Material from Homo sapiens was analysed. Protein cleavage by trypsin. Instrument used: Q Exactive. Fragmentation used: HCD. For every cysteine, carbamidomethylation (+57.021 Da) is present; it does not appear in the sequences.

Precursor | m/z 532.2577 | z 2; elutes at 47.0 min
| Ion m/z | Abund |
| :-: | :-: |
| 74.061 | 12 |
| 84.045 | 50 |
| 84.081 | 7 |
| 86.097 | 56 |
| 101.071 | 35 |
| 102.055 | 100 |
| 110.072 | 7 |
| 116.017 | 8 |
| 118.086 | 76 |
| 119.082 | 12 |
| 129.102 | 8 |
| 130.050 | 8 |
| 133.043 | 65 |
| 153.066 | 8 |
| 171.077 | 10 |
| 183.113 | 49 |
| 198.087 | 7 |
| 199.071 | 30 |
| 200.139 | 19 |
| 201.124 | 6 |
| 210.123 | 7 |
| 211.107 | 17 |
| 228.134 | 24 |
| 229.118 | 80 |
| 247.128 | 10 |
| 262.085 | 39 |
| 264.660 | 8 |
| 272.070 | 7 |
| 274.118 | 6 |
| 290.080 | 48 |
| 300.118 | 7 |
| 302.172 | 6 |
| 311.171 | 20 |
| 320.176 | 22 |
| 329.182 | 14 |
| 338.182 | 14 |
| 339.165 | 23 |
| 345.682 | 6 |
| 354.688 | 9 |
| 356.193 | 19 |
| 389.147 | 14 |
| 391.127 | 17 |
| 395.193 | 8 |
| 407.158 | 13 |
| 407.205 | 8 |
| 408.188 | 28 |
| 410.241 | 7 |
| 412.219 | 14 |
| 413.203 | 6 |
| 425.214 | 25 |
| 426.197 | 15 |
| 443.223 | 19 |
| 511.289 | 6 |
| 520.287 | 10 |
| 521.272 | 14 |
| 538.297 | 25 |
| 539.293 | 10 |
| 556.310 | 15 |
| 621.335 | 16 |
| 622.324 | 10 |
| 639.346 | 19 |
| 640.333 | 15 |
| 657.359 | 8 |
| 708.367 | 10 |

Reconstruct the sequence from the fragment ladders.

The precursor m/z of 532.2577 at charge 2+ translates to a neutral mass of 1062.501 Da.

Start at 19.018 (water plus a proton) and follow the y series from the C-terminus:
y1 118.086: +99.068 = V
y2 247.128: +129.042 = E
y3 407.158: +160.030 = C(+57.02)
What remains between the final y ion and the whole peptide (MH+)? 656.35 = an open gap

b ions in order from the N-terminus, measured from a proton (1.007):
b2 228.134: +227.127 = a gap (could be A + R, or L/I + N, or Q + V, in either order)
b3 356.193: +128.059 = Q
b4 443.223: +87.030 = S
b5 556.310: +113.087 = L/I
b6 657.359: +101.049 = T
From the final b ion to the whole peptide (MH+ minus water): 388.14 = an open gap

Partial sequence: <227.127>QSLTCEV. Mass does not tell L from I, so L stands for either.

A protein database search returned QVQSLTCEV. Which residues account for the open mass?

Gap 227.127 -> QV (227.127)
Whole peptide: calculated 1062.502 Da, measured 1062.501.

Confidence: 99%
Peaks accounted for: imm E at 102.055 | y2-H2O at 229.118 | y1 at 118.086 | imm C(cam) at 133.043 | imm L/I at 86.097 | imm E-H2O at 84.045 | int. SL-H2O at 183.113 | int. CE at 290.080 | int. TC at 262.085 | a1 at 101.071 | b4-H2O at 425.214 | b5-H2O at 538.297 | b2 at 228.134 | b3-NH3 at 339.165 | int. QSL-H2O at 311.171 | b6-H2O at 639.346 | a2 at 200.139 | b4 at 443.223 | b3 at 356.193 | int. TCE at 391.127 | b2-NH3 at 211.107 | b6-NH3 at 640.333 | b4-NH3 at 426.197 | b5 at 556.310 | b3-H2O at 338.182 | int. QSL at 329.182 | y3-H2O at 389.147 | y3 at 407.158 | imm T at 74.061 | y2 at 247.128 | b6 at 657.359 | b2-H2O at 210.123 | int. CE-H2O at 272.070 | int. SL at 201.124 | int. SLT at 302.172